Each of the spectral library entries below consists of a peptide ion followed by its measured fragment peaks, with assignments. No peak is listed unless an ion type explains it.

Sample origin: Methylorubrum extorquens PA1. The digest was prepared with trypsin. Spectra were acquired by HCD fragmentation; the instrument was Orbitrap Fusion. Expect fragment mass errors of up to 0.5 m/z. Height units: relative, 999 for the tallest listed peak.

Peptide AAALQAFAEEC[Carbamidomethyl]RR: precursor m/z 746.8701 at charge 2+
143.2 235 <b2>
175.2 689 <y1>
214.1 857 <b3>
299.2 269 <a4>
313.1 376 <y2-H2O>
327.3 553 <b4>
455.3 291 <b5>
484.3 423 <y7^2>
491.3 487 <y3>
526.3 289 <b6>
602.2 269 <y4-H2O>
620.3 389 <y4>
640.6 453 <y10^2>
645.4 276 <a7>
676.1 523 <y11^2>
738.2 999 <p-H2O^2>
1038.5 345 <y8>
1318.7 285 <b12>
Posterior probability: 99%

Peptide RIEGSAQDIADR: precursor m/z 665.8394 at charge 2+
129.2 173 <a1>
175.1 546 <y1>
381.2 229 <b3-H2O>
399.2 157 <b3>
474.3 999 <y4>
572.2 221 <y5-NH3>
857.4 923 <b8>
858.3 229 <b8 M+1>
932.4 242 <y9>
970.6 180 <b9>
1041.7 136 <b10>
1156.6 746 <b11>
1157.7 128 <b11 M+1>
1174.6 195 <y11>
Posterior probability: 99%

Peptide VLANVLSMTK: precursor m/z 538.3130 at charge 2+
185.2 999 <a2>
213.1 426 <b2>
284.1 65 <b3>
370.2 50 <a4>
379.1 115 <y3>
466.2 286 <y4>
488.7 51 <y9^2>
497.3 48 <b5>
579.4 242 <y5>
678.4 82 <y6>
792.4 151 <y7>
793.4 76 <y7 M+1>
863.4 668 <y8>
864.5 163 <y8 M+1>
976.6 57 <y9>
Posterior probability: 99%

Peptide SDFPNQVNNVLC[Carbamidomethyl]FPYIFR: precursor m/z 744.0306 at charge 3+
120.1 619 <immonium F>
175.2 71 <y1>
203.1 120 <b2>
218.1 80 <y3^2>
322.2 95 <y2>
348.3 315 <y5^2>
350.3 90 <b3>
558.5 110 <b10^2 or y8^2>
598.4 85 <y4>
689.3 256 <b6>
695.4 999 <y5>
696.4 319 <y5 M+1>
842.5 378 <y6>
843.5 259 <y6 M+1>
1002.6 522 <y7>
1003.5 414 <y7 M+1>
1016.5 88 <b9>
1115.6 354 <y8 or b10>
Posterior probability: 99%

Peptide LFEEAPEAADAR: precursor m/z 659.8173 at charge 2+
120.2 243 <immonium F>
233.1 509 <a2>
246.2 341 <y2>
261.1 261 <b2>
361.4 98 <y3>
365.5 113 <y7^2>
390.3 99 <b3>
486.3 101 <y5-NH3>
503.3 142 <y5>
632.5 133 <y6>
729.5 999 <y7>
730.5 117 <y7 M+1>
800.4 212 <y8>
929.5 131 <y9>
1058.5 206 <y10>
Posterior probability: 99%